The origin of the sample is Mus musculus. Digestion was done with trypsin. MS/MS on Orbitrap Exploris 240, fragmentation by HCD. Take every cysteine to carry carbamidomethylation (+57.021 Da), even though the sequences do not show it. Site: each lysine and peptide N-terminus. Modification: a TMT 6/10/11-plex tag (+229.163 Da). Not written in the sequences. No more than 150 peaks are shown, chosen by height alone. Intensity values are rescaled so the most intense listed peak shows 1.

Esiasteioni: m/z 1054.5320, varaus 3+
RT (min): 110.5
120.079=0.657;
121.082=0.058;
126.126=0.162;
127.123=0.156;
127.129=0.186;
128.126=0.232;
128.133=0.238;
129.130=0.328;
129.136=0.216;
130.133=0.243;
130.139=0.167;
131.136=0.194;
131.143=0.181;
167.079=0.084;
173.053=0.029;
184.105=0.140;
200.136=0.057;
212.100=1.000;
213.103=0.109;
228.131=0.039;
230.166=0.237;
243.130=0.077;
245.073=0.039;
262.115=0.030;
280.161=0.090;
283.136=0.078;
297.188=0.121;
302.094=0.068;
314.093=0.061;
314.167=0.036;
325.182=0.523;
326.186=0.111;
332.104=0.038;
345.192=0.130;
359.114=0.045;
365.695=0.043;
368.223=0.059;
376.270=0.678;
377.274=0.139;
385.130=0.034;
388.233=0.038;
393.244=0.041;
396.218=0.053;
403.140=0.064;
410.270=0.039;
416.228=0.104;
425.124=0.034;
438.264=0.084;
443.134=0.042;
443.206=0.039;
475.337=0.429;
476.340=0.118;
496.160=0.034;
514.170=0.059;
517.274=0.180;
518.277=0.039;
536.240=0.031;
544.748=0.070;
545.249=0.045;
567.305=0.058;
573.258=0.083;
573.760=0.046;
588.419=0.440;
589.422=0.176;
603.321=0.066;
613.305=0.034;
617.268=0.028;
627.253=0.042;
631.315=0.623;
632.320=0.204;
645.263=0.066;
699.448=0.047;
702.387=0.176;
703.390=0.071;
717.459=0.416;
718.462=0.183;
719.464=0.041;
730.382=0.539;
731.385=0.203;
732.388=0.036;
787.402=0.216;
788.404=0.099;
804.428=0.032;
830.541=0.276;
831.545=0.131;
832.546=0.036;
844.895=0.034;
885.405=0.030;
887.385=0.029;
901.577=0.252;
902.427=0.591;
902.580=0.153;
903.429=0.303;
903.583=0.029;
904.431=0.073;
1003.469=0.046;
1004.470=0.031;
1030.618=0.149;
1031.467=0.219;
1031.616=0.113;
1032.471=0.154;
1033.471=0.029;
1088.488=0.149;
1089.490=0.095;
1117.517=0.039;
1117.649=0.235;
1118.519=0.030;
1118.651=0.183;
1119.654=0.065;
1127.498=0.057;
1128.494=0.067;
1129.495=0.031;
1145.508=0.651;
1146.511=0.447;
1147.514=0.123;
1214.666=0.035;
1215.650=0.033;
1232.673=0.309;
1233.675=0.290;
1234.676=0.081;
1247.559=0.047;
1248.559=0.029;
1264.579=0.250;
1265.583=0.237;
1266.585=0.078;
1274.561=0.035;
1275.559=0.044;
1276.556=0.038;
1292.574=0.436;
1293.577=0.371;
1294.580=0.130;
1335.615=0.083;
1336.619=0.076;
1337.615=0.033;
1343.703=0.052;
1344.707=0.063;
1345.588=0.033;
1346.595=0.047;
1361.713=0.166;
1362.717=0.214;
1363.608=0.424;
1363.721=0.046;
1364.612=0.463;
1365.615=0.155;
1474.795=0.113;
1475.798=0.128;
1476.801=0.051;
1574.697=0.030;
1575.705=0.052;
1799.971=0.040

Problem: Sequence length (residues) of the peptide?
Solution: It contains 26 residues.

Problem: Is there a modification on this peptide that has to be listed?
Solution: Yes, modified as follows: deamidation on N18.

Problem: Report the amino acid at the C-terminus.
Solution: Lysine, i.e. K.

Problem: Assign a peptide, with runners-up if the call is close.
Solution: DATNVGDEGGFAPNILEN[Deamidated]SEALELVK (0.99)

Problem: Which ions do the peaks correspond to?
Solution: 376.270: y1 | 475.337: y2 | 588.419: y3 | 717.459: y4 | 830.541: y5 | 901.577: y6 | 1030.618: y7 | 1117.649: y8 | 1232.673: y9 | 1361.713: y10 | 1474.795: y11 | 345.192: b1 | 416.228: b2 | 517.274: b3 | 631.315: b4 | 730.382: b5 | 787.402: b6 | 902.427: b7 | 1031.467: b8 | 1088.488: b9 | 1145.508: b10 | 1292.574: b11 | 1363.608: b12 | 1574.697: b14 | 699.448: y4-H2O | 1214.666: y9-H2O | 1215.650: y9-NH3 | 1343.703: y10-H2O | 613.305: b4-H2O | 885.405: b7-NH3 | 1127.498: b10-H2O | 1274.561: b11-H2O | 1275.559: b11-NH3 | 1345.588: b12-H2O | 1346.595: b12-NH3 | 388.233: a2 | 603.321: a4 | 702.387: a5 | 1003.469: a8 | 1117.517: a10 | 1264.579: a11 | 1335.615: a12 | 173.053: internal GD | 184.105: internal PN-CO | 200.136: internal NI-CO | 212.100: internal PN | 228.131: internal NI | 243.130: internal LE | 245.073: internal DE | 262.115: internal GGF | 283.136: internal APN | 302.094: internal GDE | 314.093: internal EN[Deamidated]S-H2O | 314.167: internal EAL | 325.182: internal PNI | 332.104: internal EN[Deamidated]S | 359.114: internal GDEG | 396.218: internal APNI | 403.140: internal N[Deamidated]SEA | 438.264: internal PNIL | 443.206: internal EALE | 567.305: internal PNILE | 120.079: Imm-F | 230.166: intact tag | 126.126: reporter ion | 127.123: reporter ion | 127.129: reporter ion | 128.126: reporter ion | 128.133: reporter ion | 129.130: reporter ion | 129.136: reporter ion | 130.133: reporter ion | 130.139: reporter ion | 131.136: reporter ion | 131.143: reporter ion | 121.082: Imm-F isotope | 213.103: internal PN isotope | 326.186: internal PNI isotope | 377.274: y1 isotope | 476.340: y2 isotope | 518.277: b3 isotope | 589.422: y3 isotope | 632.320: b4 isotope | 703.390: a5 isotope | 718.462: y4 isotope | 719.464: y4 2nd isotope | 731.385: b5 isotope | 732.388: b5 2nd isotope | 788.404: b6 isotope | 831.545: y5 isotope | 832.546: y5 2nd isotope | 902.580: y6 isotope | 903.429: b7 isotope | 903.583: y6 2nd isotope | 904.431: b7 2nd isotope | 1004.470: a8 isotope | 1031.616: y7 isotope | 1032.471: b8 isotope | 1033.471: b8 2nd isotope | 1089.490: b9 isotope | 1118.519: a10 isotope | 1118.651: y8 isotope | 1119.654: y8 2nd isotope | 1128.494: b10-H2O isotope | 1129.495: b10-H2O 2nd isotope | 1146.511: b10 isotope | 1147.514: b10 2nd isotope | 1233.675: y9 isotope | 1234.676: y9 2nd isotope | 1265.583: a11 isotope | 1266.585: a11 2nd isotope | 1276.556: b11-NH3 isotope | 1293.577: b11 isotope | 1294.580: b11 2nd isotope | 1336.619: a12 isotope | 1337.615: a12 2nd isotope | 1344.707: y10-H2O isotope | 1362.717: y10 isotope | 1363.721: y10 2nd isotope | 1364.612: b12 isotope | 1365.615: b12 2nd isotope | 1475.798: y11 isotope | 1476.801: y11 2nd isotope | 1575.705: b14 isotope

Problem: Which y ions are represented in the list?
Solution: y1, y2, y3, y4, y5, y6, y7, y8, y9, y10 and y11.

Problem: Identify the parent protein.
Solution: Gamma-enolase (Eno2, P17183), residues 203 to 228.